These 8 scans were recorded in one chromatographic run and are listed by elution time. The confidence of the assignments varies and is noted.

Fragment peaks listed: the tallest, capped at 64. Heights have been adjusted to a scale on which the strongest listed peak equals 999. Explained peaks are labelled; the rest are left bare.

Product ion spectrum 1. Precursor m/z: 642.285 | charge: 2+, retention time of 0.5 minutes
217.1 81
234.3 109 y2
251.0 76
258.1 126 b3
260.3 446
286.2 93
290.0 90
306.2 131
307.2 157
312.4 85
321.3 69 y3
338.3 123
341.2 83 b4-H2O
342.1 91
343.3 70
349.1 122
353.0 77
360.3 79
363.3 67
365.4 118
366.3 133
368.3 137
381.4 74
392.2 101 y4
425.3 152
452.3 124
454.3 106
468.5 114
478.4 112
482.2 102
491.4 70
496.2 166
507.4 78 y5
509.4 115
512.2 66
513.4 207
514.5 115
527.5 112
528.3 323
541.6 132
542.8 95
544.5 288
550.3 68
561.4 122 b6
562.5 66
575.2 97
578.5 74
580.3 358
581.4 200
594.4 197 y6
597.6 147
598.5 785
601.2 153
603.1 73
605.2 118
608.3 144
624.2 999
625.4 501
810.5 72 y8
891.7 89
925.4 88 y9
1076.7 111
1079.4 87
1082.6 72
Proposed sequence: AVSTDSESDASSK, 0.99

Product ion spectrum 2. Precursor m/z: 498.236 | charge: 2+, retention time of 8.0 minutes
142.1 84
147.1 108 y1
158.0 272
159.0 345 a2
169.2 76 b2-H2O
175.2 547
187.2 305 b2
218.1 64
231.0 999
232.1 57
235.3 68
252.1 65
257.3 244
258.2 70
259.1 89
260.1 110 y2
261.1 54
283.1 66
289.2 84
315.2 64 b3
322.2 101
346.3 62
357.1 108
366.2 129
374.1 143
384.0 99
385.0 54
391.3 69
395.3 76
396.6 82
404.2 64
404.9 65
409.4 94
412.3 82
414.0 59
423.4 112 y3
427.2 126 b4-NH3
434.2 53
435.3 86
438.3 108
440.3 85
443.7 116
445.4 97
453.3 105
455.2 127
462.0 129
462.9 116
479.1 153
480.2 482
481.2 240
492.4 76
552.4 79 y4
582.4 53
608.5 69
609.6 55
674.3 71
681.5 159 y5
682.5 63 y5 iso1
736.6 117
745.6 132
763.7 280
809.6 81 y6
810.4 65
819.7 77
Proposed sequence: DAQEEYIK, 0.99

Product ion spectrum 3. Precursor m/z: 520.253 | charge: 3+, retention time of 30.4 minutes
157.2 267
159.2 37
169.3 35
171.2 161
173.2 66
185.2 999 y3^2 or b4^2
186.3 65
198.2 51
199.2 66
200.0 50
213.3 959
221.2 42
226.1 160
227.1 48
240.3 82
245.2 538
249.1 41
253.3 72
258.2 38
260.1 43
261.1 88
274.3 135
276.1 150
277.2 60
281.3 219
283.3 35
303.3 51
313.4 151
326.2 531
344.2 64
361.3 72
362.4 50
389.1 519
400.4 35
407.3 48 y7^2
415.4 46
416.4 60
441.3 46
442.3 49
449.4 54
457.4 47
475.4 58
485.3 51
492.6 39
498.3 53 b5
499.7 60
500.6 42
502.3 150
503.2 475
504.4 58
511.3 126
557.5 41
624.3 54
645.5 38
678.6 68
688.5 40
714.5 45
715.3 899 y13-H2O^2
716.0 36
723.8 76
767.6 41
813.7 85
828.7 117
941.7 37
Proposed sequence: [Gln->pyro-Glu]-QVTGEM[Oxidation]TPPLHGHR, 0.40; else something unlisted, 0.60

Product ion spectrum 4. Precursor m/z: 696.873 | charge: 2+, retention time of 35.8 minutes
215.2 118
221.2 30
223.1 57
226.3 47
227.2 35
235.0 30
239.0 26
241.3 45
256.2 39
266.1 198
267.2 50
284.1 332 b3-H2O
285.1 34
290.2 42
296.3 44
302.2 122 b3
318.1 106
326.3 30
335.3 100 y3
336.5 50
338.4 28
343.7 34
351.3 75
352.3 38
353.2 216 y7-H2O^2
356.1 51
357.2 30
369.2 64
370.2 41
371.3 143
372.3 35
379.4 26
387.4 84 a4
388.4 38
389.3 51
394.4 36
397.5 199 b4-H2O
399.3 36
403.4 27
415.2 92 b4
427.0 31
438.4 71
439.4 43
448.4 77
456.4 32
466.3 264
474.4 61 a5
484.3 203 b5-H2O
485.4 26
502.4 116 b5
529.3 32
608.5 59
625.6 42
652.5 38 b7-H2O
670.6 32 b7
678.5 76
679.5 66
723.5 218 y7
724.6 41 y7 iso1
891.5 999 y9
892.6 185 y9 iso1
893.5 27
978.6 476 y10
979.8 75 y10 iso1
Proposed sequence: LSTISPAPSFGSTK, 0.90

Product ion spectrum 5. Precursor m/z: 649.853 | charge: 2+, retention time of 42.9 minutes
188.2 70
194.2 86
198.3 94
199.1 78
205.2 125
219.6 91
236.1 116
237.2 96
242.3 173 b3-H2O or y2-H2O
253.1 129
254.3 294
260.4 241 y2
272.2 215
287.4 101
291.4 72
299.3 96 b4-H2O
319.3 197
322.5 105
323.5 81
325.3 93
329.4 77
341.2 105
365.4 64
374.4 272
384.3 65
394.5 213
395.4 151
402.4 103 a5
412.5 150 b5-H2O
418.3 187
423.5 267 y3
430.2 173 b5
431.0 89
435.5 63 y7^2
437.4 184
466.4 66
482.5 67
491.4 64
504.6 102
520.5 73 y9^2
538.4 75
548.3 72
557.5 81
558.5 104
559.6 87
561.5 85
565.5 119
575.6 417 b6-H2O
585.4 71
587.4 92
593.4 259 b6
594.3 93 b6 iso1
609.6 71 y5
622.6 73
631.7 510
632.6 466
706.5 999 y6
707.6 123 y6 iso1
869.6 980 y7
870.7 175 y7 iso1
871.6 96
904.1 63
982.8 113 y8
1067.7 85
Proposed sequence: ASTGLYPSVYLK, 0.99

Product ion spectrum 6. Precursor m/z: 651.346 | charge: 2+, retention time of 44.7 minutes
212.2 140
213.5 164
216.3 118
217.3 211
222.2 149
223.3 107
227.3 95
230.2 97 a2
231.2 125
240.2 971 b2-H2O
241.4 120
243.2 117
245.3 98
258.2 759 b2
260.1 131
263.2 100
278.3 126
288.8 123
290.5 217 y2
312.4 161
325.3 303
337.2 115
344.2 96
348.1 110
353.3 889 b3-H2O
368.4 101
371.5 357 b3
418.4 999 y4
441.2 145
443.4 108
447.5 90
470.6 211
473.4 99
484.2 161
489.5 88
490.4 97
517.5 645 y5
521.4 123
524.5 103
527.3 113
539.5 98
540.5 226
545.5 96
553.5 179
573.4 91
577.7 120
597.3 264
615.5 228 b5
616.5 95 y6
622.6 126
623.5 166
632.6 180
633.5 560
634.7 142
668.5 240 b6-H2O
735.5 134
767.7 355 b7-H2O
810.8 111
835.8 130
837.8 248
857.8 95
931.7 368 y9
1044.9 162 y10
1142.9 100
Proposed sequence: EQIPFAVVGADR, 0.98

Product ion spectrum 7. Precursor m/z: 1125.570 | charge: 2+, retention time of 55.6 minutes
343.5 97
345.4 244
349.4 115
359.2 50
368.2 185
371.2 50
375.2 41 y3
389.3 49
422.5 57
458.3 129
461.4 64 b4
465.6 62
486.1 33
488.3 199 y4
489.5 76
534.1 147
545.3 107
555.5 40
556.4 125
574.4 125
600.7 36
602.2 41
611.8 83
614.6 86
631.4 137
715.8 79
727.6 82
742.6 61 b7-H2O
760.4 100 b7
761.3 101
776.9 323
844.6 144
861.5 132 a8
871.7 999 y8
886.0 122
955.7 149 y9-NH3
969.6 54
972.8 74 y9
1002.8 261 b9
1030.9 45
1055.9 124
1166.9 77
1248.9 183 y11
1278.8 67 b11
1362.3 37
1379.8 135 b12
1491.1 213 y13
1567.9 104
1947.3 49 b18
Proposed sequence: LYLAGELELEM[Oxidation]TPQGTLAER, 0.90

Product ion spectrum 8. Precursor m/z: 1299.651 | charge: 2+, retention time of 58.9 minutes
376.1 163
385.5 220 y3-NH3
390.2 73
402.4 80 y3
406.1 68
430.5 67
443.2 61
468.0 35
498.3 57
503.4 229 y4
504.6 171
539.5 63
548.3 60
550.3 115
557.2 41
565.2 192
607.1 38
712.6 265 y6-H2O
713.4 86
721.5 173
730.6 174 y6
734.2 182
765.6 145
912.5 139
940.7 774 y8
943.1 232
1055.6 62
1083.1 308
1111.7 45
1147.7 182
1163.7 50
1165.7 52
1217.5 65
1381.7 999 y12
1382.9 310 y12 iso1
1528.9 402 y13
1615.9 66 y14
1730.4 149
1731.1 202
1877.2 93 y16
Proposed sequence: FATVSTDFNSFPETNPIQVTVQR, 0.90

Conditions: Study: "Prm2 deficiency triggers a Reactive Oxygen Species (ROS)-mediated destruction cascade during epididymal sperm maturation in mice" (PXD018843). Taxon: Mus musculus. Peptides were produced with trypsin as the protease. Precursors were fragmented using CID; instrument: LTQ Orbitrap Elite. Fragment tolerance: 0.5 m/z.